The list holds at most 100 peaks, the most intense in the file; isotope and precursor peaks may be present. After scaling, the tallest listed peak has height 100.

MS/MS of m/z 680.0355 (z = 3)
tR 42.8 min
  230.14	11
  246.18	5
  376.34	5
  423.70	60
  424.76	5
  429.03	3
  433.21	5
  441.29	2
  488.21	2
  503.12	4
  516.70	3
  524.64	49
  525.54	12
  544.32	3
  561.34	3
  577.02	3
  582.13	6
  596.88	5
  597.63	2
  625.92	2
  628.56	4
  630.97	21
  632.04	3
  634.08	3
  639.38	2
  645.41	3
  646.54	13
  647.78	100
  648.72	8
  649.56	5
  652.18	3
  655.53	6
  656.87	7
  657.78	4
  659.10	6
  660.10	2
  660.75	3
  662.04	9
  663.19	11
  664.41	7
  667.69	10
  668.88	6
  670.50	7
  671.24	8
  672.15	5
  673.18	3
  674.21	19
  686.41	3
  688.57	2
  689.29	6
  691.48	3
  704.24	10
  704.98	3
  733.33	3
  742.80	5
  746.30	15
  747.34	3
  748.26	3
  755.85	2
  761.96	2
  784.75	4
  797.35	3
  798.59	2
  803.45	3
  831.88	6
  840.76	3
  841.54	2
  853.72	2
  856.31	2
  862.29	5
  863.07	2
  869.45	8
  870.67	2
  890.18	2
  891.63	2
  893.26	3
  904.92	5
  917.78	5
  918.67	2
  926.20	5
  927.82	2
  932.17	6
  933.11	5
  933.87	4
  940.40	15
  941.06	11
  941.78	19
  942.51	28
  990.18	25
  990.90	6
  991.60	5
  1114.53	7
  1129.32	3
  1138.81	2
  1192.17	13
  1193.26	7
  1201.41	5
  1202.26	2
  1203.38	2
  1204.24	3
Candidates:
1. [TMT6plex]-AGSADDEDSDIK[TMT6plex]K[TMT6plex]: very strong, 99%
Mods: a TMT 6/10/11-plex tag on the N-terminus, a TMT 6/10/11-plex tag on K12 and a TMT 6/10/11-plex tag on K13; Monoisotopic mass: 2037.0835 Da; Mass error: +0.6 ppm; Intensity explained: 31%; Bonds covered: 5 of 12; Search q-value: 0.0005; Protein match: Ras-specific guanine nucleotide-releasing factor 1 (Rasgrf1, P27671); Residues: 197-209; Taxon: Mus musculus; Stretches of unproven order: A1-D5, E7-D8, S9-D10
Peaks accounted for: 733.33 (y2+ +K[TMT6plex]K[TMT6plex]); 423.70 (y3++ +I); 524.64 (y5++ +SD); 646.54 (y7++ +ED); 704.24 (y8++ +D); 630.97 (b5+); 746.30 (b6+ +D); 990.18 (b8+ +ED); 1192.17 (b10+ +SD); 674.21 (p-H2O+++); 632.04 (b5+ M+1); 747.34 (b6+ M+1); 1193.26 (b10+ M+1)

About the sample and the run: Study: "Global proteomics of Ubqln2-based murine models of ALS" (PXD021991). Species listed for the study: Homo sapiens and Mus musculus. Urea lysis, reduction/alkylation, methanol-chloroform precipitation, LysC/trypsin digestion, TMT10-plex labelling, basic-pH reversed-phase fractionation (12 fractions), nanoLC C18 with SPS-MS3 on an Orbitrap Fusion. The sample: material: hippocampus; tmt channels: Ubqln2 knockout and wild type littermates mixed; method: TMT10-plex SPS-MS3, Orbitrap Fusion; fraction: 7. Cleaved with trypsin. The spectra were recorded with CID fragmentation. Fragment tolerance: 0.5 m/z.